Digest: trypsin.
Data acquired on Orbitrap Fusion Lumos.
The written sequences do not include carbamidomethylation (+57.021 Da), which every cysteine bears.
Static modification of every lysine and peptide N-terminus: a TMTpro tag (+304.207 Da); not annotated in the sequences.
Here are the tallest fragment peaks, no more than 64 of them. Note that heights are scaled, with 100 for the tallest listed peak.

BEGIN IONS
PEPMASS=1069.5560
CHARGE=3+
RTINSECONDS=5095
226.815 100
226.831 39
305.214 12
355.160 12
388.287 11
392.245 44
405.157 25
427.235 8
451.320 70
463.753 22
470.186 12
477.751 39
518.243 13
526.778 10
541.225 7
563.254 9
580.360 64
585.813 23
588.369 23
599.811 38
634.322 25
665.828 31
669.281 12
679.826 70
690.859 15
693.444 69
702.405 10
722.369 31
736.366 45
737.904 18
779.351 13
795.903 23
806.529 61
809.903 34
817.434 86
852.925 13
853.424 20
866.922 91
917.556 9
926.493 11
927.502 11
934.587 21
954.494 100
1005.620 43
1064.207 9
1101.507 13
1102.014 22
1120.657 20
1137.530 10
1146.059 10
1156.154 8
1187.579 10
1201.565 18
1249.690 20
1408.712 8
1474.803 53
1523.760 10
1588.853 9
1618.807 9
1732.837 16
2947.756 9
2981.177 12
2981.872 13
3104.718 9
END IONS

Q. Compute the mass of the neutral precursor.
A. It is 3205.646 Da, since (m/z − 1.00728) × 3 gives that value.

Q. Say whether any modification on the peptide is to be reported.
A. No, none.

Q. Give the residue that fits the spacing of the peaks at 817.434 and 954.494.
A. Difference 137.060, in line with histidine (H) (residue mass 137.059).

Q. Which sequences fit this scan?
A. SPVNDHPFCLFNPQEDAQILEK
ID confidence: 99%

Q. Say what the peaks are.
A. 305.214: cleaved tag | 355.160: internal PQE | 392.245: b1 | 405.157: internal PFC | 451.320: y1 | 470.186: internal PQED | 477.751: b6 2+ | 518.243: internal PFCL | 541.225: internal PQEDA | 563.254: internal PVNDH | 580.360: y2 | 588.369: b3 | 599.811: b8 2+ | 669.281: internal PQEDAQ | 679.826: b9 2+ | 693.444: y3 | 702.405: b4 | 736.366: b10 2+ | 737.904: y10 2+ | 779.351: internal PFCLFN | 806.529: y4 | 809.903: b11 2+ | 817.434: b5 | 866.922: b12 2+ | 917.556: y5-NH3 | 926.493: a6 | 927.502: a6 isotope | 934.587: y5 | 954.494: b6 | 1005.620: y6 | 1101.507: b16 2+ | 1102.014: b16 2+ isotope | 1120.657: y7 | 1249.690: y8 | 1474.803: y10 | 1588.853: y11 | 1618.807: b11 | 1732.837: b12

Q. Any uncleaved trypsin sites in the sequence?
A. None.

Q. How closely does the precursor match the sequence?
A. Taking 1069.5527 as the calculated m/z, the error equals +3.1 ppm.

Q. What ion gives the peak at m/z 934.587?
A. The annotation at m/z 934.587 is y5, which stands for the last 5 residues (QILEK), charge 1+.